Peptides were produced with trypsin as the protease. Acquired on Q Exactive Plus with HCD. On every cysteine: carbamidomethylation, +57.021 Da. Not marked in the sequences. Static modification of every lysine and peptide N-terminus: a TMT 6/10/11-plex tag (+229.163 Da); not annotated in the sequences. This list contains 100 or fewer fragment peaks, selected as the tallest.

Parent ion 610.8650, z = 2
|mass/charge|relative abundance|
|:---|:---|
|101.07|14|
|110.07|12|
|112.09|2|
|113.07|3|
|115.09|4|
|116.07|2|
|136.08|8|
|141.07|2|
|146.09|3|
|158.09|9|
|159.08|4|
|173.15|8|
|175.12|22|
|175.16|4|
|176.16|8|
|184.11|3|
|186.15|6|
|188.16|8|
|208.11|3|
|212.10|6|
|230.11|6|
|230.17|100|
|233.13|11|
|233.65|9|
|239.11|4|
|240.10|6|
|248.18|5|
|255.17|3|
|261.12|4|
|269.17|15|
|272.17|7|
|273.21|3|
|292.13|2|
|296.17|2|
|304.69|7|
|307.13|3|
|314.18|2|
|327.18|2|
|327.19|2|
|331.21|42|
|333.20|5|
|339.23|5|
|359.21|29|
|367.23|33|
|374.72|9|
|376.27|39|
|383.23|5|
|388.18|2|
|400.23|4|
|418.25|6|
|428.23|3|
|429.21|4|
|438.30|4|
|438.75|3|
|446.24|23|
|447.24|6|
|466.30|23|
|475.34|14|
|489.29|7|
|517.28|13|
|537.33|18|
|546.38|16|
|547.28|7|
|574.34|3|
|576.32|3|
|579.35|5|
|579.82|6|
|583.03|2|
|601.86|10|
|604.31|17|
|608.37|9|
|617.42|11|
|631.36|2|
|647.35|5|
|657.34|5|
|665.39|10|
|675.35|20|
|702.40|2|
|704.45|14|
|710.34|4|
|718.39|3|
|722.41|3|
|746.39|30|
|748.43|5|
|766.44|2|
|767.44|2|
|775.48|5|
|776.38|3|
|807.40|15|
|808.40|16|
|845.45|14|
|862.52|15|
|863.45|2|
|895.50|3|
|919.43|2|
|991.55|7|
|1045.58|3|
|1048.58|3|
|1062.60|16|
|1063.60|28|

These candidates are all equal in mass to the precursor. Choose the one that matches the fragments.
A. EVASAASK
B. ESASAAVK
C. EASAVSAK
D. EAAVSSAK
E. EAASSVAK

The answer is B, ESASAAVK.

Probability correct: 99%
Marked peaks: 376.27 (y1 +K), 475.34 (y2 +V), 546.38 (y3 +A), 617.42 (y4 +A), 704.45 (y5 +S), 775.48 (y6 +A), 862.52 (y7 +S), 359.21 (b1 +E), 446.24 (b2 +S), 517.28 (b3 +A), 604.31 (b4 +S), 675.35 (b5 +A), 746.39 (b6 +A), 845.45 (b7 +V), 657.34 (b5-H2O), 418.25 (a2), 489.29 (a3), 576.32 (a4), 647.35 (a5), 718.39 (a6), 601.86 (precursor-H2O^2), 212.10 (int(ASA-H2O)), 230.11 (int(ASA)), 230.17 (tag ion)